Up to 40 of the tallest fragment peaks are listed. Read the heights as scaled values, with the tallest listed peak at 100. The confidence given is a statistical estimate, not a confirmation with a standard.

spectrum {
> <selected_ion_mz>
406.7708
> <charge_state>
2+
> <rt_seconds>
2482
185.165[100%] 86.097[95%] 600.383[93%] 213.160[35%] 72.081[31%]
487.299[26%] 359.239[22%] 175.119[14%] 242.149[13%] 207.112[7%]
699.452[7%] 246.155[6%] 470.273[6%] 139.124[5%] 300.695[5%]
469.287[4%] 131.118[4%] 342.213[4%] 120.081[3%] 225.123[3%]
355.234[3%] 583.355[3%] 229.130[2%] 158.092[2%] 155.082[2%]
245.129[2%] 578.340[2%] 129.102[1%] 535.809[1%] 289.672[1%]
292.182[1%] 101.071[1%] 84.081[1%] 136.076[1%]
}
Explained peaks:
175.119	y1 +R
246.155	y2 +A
359.239	y3 +L
487.299	y4 +Q
600.383	y5 +L
300.695	y5 2+
699.452	y6 +V
213.160	b2 +LV
158.092	y1-NH3
229.130	y2-NH3
342.213	y3-NH3
469.287	y4-H2O
470.273	y4-NH3
583.355	y5-NH3
292.182	y5-NH3 2+
185.165	a2
242.149	internal-LQ
355.234	internal-LQL
72.081	immonium V
86.097	immonium L/I
101.071	immonium Q
Peptide call: LVLQLAR
Posterior probability: 99%
Next best: none close
Formula: C37H69N11O9
Monoisotopic mass: 811.5280 Da
Intensity explained: 93%
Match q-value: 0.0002
From protein: Cation/H+ exchanger transmembrane domain-containing protein (SMACR_03878, A0A8S8ZR51)
Observed mass: 811.527 Da

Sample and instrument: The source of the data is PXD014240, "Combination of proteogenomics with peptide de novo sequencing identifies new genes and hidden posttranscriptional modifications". Sample source (organism): Sordaria macrospora. Sample conditions: strain: R19027 (wild type); genotype: wild type; genome: PRJNA391581; material: mycelium; time: 7 days; medium: BMM liquid medium; method: trypsin digestion, pH 8. The protein sample was treated with trypsin for digestion.